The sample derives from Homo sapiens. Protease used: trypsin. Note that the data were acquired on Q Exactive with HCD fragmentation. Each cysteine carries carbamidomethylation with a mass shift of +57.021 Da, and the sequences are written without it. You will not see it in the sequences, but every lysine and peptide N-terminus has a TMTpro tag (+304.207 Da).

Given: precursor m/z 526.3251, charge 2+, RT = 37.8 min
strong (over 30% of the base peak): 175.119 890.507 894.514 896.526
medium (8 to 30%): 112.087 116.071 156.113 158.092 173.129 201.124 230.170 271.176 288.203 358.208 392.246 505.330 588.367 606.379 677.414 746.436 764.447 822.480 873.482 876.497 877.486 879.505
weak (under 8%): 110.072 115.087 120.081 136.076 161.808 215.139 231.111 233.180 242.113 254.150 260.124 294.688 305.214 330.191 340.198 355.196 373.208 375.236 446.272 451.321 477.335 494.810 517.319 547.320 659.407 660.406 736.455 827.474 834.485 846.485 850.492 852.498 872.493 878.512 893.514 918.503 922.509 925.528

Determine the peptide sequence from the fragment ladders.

For precursor m/z 526.3251 and charge 2+: neutral mass 1050.636 Da.

y-ion ladder, read starting at the C-terminus, from H2O plus a proton (19.018):
y1 175.119: +156.101 = R
y2 288.203: +113.084 = L/I
y3 375.236: +87.033 = S
y4 446.272: +71.036 = A
y5 547.320: +101.048 = T
y6 660.406: +113.086 = L/I
Final y -> MH+: 391.24 = S with the terminal +304.21

b ions in order from the N-terminus, measured from a proton (1.007):
b1 392.246: +391.239 = S with the terminal +304.21
b2 505.330: +113.084 = L/I
b3 606.379: +101.049 = T
b4 677.414: +71.035 = A
b5 764.447: +87.033 = S
From the last b ion up to MH+ less water: 269.19 = a gap that may be L/I + R (this step gives no order)

Assigned peptide SITASLR, theoretical mass 1050.636 Da. Caveat: nothing in these steps tells L from I.

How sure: 99%
Peaks accounted for: 112.087 imm. R-NH3; 158.092 y1-NH3; 175.119 y1; 242.113 int TAS-H2O; 260.124 int TAS; 271.176 y2-NH3; 288.203 y2; 305.214 tag ion; 358.208 y3-NH3; 373.208 int ITAS; 375.236 y3; 392.246 b1; 446.272 y4; 477.335 a2; 505.330 b2; 517.319 p-H2O 2+; 547.320 y5; 588.367 b3-H2O; 606.379 b3; 659.407 b4-H2O; 660.406 y6; 677.414 b4; 736.455 a5; 746.436 b5-H2O; 764.447 b5